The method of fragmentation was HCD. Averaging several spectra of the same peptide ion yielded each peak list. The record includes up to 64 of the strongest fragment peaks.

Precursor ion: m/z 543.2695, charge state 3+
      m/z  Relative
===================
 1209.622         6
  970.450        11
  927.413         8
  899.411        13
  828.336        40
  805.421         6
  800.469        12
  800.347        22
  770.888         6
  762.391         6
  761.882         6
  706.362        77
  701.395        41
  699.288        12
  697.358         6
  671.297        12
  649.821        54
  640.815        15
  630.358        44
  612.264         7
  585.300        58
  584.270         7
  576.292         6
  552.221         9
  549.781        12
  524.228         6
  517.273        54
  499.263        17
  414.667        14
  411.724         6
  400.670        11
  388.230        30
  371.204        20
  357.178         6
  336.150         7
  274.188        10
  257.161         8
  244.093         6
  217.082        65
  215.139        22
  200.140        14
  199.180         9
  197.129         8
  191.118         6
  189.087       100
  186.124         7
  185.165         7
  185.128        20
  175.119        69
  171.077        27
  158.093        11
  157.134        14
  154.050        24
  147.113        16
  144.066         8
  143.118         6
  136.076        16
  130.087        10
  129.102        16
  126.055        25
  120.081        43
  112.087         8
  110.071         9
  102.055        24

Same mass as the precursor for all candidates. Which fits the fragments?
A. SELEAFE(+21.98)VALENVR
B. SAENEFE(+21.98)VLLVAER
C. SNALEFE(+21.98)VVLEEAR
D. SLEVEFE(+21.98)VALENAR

SELEAFE(+21.98)VALENVR, choice A. Count the b and y ions that match: 15 for A, 2 for B, 2 for C and 3 for D.

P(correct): 99%
Explained peaks: 102.055 -> Imm-E, 112.087 -> Imm-R-17, 120.081 -> Imm-F, 157.134 -> int. AL-28, 158.093 -> y1-17, 175.119 -> y1, 185.128 -> int. AL, 189.087 -> a2, 217.082 -> b2, 244.093 -> int. EN, 257.161 -> y2-17, 274.188 -> y2, 357.178 -> int. LEN, 371.204 -> y3-17, 388.230 -> y3, 499.263 -> y4-18, 517.273 -> y4, 549.781 -> y9^2, 576.292 -> y10-18^2, 585.300 -> y10^2, 630.358 -> y5, 640.815 -> y11-18^2, 649.821 -> y11^2, 697.358 -> y12-18^2, 701.395 -> y6, 706.362 -> y12^2, 761.882 -> y13-18^2, 762.391 -> y13-18^2+i, 770.888 -> y13^2, 800.347 -> a7, 800.469 -> y7, 828.336 -> b7, 899.411 -> a8, 927.413 -> b8